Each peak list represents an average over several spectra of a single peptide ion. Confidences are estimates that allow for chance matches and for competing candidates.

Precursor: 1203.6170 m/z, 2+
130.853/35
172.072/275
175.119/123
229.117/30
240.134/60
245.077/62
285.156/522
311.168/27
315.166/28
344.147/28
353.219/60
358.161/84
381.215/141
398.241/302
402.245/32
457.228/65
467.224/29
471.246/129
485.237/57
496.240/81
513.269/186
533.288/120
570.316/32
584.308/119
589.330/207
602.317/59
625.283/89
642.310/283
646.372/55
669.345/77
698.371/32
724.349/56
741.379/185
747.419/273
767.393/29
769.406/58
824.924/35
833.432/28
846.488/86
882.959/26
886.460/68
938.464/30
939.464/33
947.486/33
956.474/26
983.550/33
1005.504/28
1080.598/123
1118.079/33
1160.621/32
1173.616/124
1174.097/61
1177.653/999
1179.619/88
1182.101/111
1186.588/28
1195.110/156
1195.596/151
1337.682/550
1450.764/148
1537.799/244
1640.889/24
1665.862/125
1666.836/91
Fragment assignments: {"175.12": "y1", "402.25": "y3", "533.29": "y4", "646.37": "y5", "747.42": "y6", "846.49": "y7", "983.55": "y8", "1080.60": "y9", "1177.65": "y10", "589.33": "y10^2", "1337.68": "y11", "669.35": "y11^2", "1450.76": "y12", "1537.80": "y13", "769.41": "y13^2", "1665.86": "y14", "833.43": "y14^2", "882.96": "y15^2", "947.49": "y16^2", "1118.08": "y19^2", "172.07": "b1", "285.16": "b2", "398.24": "b3", "513.27": "b4", "642.31": "b5", "741.38": "b6", "956.47": "b8", "1160.62": "y10-NH3", "824.92": "y14-NH3^2", "381.22": "b3-NH3", "496.24": "b4-NH3", "625.28": "b5-NH3", "724.35": "b6-NH3", "938.46": "b8-H2O", "1195.11": "p-NH3^2", "229.12": "LD internal", "245.08": "DE internal", "315.17": "VQS internal", "344.15": "DEV internal", "358.16": "LDE internal", "457.23": "LDEV internal", "471.25": "LLDE internal", "939.46": "b8-H2O iso1", "1195.60": "p-NH3^2 iso1"}
Likeliest peptide: [+43.0058]-QLLDEVQSIC[+57.0215]PPHVTIMQVR
Match probability: 0.99
Formula: C103H172N30O32S2 | Calculated monoisotopic mass: 2405.2195 Da | Explained intensity: 85% | Protein match: UTP--glucose-1-phosphate uridylyltransferase (galU, P0AEP3) | Residues: 89-108 | Taxon: Escherichia coli | Order not shown by the fragments: Q18-V19

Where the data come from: The sample originates from Escherichia coli. Acquired with HCD fragmentation.